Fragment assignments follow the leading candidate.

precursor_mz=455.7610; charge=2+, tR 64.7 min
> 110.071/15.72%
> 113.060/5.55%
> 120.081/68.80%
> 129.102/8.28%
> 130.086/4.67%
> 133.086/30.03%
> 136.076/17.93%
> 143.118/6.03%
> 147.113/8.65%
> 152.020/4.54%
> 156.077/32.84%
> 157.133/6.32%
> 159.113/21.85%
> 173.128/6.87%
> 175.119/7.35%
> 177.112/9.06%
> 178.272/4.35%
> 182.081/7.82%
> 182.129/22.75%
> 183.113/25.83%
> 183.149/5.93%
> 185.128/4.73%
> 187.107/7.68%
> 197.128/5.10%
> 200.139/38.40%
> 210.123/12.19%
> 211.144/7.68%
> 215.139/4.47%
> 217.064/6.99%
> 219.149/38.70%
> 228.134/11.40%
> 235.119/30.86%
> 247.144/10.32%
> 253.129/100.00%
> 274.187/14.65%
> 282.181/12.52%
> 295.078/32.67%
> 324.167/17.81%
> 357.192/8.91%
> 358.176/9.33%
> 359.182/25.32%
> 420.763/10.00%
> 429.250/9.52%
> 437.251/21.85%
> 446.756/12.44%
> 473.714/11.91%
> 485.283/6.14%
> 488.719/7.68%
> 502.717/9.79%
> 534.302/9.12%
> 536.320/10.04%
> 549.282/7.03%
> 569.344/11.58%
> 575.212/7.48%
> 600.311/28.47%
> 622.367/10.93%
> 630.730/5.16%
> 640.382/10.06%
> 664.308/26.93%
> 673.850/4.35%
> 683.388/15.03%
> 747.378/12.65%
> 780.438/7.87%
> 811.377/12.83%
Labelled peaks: 156.077 (y1) | 253.129 (y2) | 324.167 (y3) | 437.251 (y4) | 536.320 (y5) | 683.388 (y6) | 228.134 (b2) | 235.119 (y2-H2O) | 210.123 (b2-H2O) | 357.192 (b3-H2O) | 358.176 (b3-NH3) | 569.344 (b5-H2O) | 640.382 (b6-H2O) | 200.139 (a2) | 446.756 (p-H2O++) | 157.133 (internal LA-CO) | 185.128 (internal LA) | 219.149 (internal VF-CO) | 247.144 (internal VF) | 282.181 (internal LAP) | 110.071 (imm(H)) | 120.081 (imm(F))
Suggested sequence: QVFVLAPH, very high
PTMs: none | Molecular formula: C44H67N11O10 | Error: +0.2 ppm | Backbone bonds with an ion: 6 of 7 | From protein: Interleukin-1 receptor-like 1 (Il1rl1, P14719) | Protein positions: 449-456 | Protein's organism: Mus musculus | Measured neutral mass: 909.507 Da

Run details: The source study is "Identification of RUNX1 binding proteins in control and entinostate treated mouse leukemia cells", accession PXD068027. The sample was taken from Mus musculus. Conditions of this sample: strain: CM+ leukemia cells (Cbfb+/56M, Mx1-Cre+), mixed C57BL/6;129S background; material: leukemia cells, nuclear lysate; health: acute myeloid leukemia; treatment: vehicle (DMSO); time: 24 h; extract: anti-RUNX1 immunoprecipitation. The digest was prepared with trypsin. The instrument was Orbitrap Fusion Lumos, and the fragmentation method was HCD.